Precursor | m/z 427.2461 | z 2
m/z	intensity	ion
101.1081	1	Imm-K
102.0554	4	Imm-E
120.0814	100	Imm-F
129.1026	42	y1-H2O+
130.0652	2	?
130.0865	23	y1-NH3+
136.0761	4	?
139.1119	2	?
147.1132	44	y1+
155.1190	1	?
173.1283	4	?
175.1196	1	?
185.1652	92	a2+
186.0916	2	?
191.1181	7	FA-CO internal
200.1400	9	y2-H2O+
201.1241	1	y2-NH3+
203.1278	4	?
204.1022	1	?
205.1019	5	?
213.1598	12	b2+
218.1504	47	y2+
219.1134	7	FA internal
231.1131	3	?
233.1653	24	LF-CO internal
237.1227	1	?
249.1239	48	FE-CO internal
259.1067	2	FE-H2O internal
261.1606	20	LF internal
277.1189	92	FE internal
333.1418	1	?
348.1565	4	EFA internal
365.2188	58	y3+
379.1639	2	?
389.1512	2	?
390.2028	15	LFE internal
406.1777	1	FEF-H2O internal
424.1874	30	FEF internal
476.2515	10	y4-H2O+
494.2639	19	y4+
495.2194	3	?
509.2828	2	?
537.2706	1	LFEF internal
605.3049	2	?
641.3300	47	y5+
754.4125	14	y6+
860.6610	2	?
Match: VLFEFAK
Reliability: 0.99
Also possible: none
Modified residues: none
Precursor mass error: +3.6 ppm
Intensity explained: 95%
Protein: Large ribosomal subunit protein uL10 (rplJ, A0A0B7GYU5)
Measured neutral mass: 852.478 Da

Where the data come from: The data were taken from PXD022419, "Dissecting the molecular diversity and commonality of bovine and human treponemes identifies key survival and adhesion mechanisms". Experimental condition: material: cell pellet. Protease for the digest: trypsin. The data come from Q Exactive.